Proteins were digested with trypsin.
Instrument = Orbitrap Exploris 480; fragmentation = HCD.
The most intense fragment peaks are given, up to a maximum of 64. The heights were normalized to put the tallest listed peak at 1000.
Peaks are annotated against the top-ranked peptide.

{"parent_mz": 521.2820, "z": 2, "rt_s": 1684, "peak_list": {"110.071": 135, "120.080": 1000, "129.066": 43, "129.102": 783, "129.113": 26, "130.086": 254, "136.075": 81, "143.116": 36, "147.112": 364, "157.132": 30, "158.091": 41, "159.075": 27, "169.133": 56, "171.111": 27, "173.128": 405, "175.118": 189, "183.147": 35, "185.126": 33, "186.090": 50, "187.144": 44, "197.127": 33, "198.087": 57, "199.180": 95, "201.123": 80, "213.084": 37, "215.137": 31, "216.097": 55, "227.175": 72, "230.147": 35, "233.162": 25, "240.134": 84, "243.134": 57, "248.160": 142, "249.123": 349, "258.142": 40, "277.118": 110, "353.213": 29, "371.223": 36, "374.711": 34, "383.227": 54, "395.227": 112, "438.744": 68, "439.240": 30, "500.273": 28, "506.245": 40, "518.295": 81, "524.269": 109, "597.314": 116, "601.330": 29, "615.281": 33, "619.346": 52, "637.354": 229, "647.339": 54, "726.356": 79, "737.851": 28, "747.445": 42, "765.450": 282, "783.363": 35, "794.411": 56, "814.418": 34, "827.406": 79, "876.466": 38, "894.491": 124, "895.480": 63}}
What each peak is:
147.11  y1+
248.16  y2+
395.23  y3+
524.27  y4+
637.35  y5+
765.45  y6+
383.23  y6++
894.49  y7+
277.12  b2+
518.30  b4+
647.34  b5+
794.41  b6+
129.10  y1-H2O+
130.09  y1-NH3+
230.15  y2-H2O+
619.35  y5-H2O+
747.45  y6-H2O+
374.71  y6-NH3++
438.74  y7-H2O++
439.24  y7-NH3++
249.12  a2+
215.14  int LE-CO
240.13  int EK-H2O
243.13  int LE
258.14  int EK
500.27  int EKLE
120.08  Imm-F
Leading candidate: FEKLEFTK (0.99)
Modifications: none
Precursor mass error: -4.6 ppm
Intensity explained: 66%
Observed mass: 1040.549 Da
Order not fixed by the main ion series: none